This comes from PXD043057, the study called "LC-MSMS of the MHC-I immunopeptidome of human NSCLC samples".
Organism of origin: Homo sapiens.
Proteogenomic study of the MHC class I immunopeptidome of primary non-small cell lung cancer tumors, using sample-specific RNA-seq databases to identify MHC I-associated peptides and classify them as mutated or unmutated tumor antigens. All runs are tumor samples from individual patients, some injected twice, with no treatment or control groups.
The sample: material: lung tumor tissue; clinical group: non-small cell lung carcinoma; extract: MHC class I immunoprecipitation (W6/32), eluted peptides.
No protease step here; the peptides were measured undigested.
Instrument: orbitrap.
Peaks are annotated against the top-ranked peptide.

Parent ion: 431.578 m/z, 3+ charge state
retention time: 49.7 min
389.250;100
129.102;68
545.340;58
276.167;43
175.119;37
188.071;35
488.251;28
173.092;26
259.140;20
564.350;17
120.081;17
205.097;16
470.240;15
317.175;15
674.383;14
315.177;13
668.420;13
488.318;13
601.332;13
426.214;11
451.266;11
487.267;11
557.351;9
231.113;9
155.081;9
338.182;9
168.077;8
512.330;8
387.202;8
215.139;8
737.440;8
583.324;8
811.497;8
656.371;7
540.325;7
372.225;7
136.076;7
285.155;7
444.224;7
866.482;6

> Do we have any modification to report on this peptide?
No modifications to list.

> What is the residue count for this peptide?
It contains 11 residues.

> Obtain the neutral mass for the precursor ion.
By the relation M = (m/z − 1.00728) × 3, M is 1291.712 Da.

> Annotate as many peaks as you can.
[(175.119, "y1"), (276.167, "y2"), (389.250, "y3"), (488.318, "y4"), (545.340, "y5"), (674.383, "y6"), (259.140, "y2-NH3"), (372.225, "y3-NH3"), (656.371, "y6-H2O"), (387.202, "b3-H2O"), (488.251, "b4-H2O"), (601.332, "b5-H2O"), (215.139, "int(TL)"), (120.081, "imm(F)")]

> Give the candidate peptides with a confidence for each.
#1 EFKTLEGVITR (confidence 0.99)

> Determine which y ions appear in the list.
y1, y2, y3, y4, y5 and y6.

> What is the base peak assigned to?
m/z 389.250: y3, the last 3 residues (ITR), charge 1+.